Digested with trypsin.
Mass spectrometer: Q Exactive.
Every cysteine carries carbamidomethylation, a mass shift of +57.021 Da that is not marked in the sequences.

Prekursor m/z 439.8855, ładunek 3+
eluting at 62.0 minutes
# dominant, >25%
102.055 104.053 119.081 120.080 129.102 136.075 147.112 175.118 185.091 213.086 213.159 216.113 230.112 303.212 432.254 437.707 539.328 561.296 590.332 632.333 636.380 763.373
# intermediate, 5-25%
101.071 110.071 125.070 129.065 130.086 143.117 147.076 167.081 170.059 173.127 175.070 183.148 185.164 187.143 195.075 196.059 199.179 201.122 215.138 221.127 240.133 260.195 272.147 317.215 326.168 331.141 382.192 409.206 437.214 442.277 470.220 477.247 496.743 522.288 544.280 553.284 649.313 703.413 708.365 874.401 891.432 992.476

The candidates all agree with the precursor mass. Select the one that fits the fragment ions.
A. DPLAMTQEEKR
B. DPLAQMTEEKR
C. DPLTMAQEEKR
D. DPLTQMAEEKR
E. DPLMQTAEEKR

Answer: D, DPLTQMAEEKR.

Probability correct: 99%
Fragment assignments:
- 101.071: imm Q
- 102.055: imm E
- 104.053: imm M
- 175.118: y1
- 185.091: a2
- 187.143: int(LT-CO)
- 195.075: b2-H2O
- 213.086: b2
- 215.138: int(LT)
- 230.112: int(TQ)
- 272.147: y4-H2O^2
- 303.212: y2
- 326.168: b3
- 331.141: int(QMA)
- 382.192: y6^2
- 409.206: b4-H2O
- 432.254: y3
- 437.214: y7-H2O^2
- 437.707: y7-NH3^2
- 496.743: y8^2
- 553.284: y9^2
- 561.296: y4
- 632.333: y5
- 763.373: y6
- 874.401: y7-NH3
- 891.432: y7
- 992.476: y8